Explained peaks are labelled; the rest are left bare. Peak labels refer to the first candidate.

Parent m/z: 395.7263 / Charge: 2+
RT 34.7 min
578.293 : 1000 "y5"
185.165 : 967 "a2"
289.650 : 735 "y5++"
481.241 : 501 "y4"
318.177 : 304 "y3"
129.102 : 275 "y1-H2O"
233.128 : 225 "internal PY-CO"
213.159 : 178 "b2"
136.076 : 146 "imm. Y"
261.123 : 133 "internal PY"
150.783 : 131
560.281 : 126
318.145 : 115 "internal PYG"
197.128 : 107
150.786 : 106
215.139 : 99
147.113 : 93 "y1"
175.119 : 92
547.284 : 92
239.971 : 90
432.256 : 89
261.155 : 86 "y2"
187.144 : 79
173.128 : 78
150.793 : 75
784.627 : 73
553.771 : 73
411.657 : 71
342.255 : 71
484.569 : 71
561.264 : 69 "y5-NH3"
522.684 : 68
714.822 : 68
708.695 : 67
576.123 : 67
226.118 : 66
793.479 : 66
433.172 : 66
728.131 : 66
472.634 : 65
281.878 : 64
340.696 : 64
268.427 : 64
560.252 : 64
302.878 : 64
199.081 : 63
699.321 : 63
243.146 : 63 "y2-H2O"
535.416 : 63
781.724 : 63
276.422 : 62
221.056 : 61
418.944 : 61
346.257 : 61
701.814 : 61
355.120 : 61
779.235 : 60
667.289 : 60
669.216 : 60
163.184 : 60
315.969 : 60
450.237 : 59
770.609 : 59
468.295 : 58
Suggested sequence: VLPYGNK
Match confidence: 99%
Elemental formula: C37H59N9O10
Precursor error: -0.6 ppm
Cleavages seen: 5 of 6
Protein: Alanine--tRNA ligase (CHLRE_02g143200v5, A0A2K3E3Y9)
Position in protein: 382-388
Order not shown by the fragments: V1-L2

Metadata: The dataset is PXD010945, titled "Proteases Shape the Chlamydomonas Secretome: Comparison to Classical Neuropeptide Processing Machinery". Source species: Chlamydomonas reinhardtii. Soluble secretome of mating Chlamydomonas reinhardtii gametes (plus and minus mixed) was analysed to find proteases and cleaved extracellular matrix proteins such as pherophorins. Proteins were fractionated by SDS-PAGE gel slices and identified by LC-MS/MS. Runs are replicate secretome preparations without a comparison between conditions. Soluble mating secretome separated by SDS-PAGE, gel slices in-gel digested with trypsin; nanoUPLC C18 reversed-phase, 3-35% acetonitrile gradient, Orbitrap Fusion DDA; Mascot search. Sample details: material: soluble secretome of mating gametes; extract: SDS-PAGE gel slice, tryptic digest. Protein cleavage by trypsin. Measured on Orbitrap Fusion.